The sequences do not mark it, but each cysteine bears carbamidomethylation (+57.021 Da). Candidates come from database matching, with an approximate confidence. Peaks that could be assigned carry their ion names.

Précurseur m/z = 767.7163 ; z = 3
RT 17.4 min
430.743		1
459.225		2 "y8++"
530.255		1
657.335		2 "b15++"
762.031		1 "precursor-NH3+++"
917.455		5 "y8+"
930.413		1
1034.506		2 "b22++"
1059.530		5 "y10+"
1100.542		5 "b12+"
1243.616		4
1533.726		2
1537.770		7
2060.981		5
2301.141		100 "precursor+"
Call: KIVDGGSLSGDAAAAAPVDKEDSK, probability 60%
Precursor neutral mass: 2300.127 Da

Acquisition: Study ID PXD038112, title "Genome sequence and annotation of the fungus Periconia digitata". Species: Periconia digitata. Conditions of this sample: strain: Y3 (CNCM I-4278); material: mycelium. Proteins were cut into peptides with trypsin. The instrument was timsTOF Pro.